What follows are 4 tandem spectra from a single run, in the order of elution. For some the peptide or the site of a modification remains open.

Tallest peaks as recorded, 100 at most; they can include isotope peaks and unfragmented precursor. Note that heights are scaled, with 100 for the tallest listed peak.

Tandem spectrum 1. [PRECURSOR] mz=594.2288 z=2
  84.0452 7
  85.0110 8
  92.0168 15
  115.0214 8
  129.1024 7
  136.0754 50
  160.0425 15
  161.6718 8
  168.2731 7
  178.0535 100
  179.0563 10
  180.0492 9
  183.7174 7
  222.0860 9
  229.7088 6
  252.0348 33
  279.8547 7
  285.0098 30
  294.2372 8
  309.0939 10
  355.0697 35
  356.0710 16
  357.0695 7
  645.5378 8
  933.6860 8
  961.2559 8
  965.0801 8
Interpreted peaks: -
Call: unassigned

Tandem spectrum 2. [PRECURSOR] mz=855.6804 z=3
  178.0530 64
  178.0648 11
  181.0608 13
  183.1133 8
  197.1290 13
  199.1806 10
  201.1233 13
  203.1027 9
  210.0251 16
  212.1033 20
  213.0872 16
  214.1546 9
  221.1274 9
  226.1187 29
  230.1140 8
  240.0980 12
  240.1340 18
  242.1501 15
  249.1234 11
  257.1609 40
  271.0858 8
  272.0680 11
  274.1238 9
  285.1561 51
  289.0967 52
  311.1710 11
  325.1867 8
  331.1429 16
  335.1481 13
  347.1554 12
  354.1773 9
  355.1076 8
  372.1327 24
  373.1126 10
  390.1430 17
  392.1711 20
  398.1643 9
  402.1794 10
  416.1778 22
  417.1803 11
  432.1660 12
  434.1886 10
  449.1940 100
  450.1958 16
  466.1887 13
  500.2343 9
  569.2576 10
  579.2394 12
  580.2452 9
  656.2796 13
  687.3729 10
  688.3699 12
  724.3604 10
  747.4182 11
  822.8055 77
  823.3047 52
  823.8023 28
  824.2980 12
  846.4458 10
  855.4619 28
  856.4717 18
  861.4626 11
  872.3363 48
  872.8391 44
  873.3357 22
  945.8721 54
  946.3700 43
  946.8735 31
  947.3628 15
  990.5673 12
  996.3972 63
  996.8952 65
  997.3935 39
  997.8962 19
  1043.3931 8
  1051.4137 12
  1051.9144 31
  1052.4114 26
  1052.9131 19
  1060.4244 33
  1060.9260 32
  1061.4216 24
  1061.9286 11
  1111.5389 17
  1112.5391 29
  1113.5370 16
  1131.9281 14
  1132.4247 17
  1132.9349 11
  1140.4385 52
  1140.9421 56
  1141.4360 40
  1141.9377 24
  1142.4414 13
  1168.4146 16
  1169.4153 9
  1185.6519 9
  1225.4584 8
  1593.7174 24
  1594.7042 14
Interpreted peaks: -
Call: unidentified

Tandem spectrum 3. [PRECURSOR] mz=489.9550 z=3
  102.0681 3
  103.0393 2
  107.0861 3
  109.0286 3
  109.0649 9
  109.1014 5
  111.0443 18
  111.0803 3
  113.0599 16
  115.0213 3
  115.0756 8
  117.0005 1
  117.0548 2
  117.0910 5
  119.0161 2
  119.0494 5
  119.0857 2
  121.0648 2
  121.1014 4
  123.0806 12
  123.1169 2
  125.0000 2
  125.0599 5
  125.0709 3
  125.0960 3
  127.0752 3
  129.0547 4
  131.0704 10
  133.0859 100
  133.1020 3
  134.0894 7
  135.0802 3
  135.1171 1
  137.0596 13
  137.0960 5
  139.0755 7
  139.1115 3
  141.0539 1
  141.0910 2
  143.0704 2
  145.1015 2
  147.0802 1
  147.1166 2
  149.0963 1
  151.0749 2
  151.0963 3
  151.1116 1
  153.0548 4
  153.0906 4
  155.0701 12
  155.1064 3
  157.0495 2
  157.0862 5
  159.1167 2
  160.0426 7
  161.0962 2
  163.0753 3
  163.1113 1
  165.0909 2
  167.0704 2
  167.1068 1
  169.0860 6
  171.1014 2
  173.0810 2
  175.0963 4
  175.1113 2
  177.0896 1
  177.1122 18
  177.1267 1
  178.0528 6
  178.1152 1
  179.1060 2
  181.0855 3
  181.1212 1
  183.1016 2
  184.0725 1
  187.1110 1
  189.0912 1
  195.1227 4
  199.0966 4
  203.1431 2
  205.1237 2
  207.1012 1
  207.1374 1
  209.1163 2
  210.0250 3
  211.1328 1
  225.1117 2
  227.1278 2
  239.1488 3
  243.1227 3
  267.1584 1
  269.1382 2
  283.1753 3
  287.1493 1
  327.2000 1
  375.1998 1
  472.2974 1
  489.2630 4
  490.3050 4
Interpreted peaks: -
Call: no confident match

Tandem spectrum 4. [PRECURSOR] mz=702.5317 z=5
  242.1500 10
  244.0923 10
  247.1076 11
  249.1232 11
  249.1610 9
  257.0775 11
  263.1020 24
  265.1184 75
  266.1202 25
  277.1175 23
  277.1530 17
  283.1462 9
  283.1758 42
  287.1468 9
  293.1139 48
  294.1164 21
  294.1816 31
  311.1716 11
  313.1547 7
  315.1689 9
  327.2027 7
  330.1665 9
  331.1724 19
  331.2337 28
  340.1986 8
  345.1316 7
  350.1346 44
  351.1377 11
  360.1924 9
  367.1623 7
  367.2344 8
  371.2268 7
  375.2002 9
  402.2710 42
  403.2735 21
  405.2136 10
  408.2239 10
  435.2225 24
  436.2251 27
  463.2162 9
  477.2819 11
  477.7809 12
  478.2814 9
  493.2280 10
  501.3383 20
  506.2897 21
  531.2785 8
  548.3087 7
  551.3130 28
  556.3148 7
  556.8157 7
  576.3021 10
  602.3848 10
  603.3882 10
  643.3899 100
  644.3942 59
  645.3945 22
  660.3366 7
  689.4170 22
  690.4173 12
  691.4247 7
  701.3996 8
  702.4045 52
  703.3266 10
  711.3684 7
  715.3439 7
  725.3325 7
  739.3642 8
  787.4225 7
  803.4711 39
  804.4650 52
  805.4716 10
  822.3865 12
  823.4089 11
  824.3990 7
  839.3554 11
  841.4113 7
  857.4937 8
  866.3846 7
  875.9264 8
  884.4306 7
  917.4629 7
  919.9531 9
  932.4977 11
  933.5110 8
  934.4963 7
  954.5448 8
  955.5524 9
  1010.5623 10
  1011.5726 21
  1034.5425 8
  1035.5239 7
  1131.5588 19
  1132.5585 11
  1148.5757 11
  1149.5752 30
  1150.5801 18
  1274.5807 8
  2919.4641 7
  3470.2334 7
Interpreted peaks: -
Call: no peptide assigned

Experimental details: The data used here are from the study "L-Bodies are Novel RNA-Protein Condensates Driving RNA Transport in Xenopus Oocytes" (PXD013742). The sample analysed here came from Xenopus laevis. The study isolates L-bodies, RNA-protein condensates involved in RNA localization in Xenopus oocytes, and characterizes their proteome. Cross-linked stage II oocyte lysate was separated by size-exclusion chromatography, and void-volume fraction pools were immunoprecipitated with antibodies against an hnRNP protein or Staufen, or with control IgG, for LC-MS/MS. Formaldehyde cross-linked oocyte lysate, Sephacryl S400 size-exclusion, immunoprecipitation of void fractions, tryptic digestion, C18 Sep-Pak desalting; 90 min reversed-phase C18 gradient on Agilent 1200 HPLC with Q Exactive Plus. Sample details: material: oocyte lysate, cross-linked, size-exclusion void-volume fractions; time: stage II oocyte. The protease used was trypsin.